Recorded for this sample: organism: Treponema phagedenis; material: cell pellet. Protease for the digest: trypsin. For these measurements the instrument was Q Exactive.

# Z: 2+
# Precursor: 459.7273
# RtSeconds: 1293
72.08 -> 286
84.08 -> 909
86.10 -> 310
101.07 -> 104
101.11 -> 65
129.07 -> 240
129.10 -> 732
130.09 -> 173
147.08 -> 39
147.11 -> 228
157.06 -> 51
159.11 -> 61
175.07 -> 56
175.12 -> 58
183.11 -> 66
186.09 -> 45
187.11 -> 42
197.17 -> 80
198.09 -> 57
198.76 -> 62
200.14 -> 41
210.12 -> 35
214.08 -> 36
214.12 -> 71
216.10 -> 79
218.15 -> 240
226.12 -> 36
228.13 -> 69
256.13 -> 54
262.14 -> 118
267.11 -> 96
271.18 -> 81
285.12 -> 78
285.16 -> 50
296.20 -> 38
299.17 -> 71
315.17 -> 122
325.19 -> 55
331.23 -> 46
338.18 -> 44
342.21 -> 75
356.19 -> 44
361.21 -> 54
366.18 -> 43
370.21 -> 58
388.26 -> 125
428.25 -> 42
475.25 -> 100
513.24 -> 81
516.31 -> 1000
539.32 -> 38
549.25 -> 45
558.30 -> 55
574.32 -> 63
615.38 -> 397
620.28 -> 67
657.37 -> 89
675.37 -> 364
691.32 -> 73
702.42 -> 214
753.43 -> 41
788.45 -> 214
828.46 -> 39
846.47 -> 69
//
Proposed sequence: LNAAMENR, fairly high, 90%
Modifications: none; Bond coverage: 4 of 7; Observed mass: 917.440 Da
Assigned peaks: imm. L/I 86.10 | a3 271.18 | y6 691.32 | b3 299.17 | b2 228.13 | y5 620.28 | y1 175.12 | b4 370.21 | y4 549.25 | a2 200.14 | b2-H2O 210.12
Probably mixed in: AGSSVGAGIAK, 2+, precursor 459.26. Ions: b2 129.07 | y1 147.11 | b3 216.10 | y2 218.15 | y3 331.23 | y4 388.26 | y6 516.31 | y7 615.38 | y8 702.42 | y10 846.47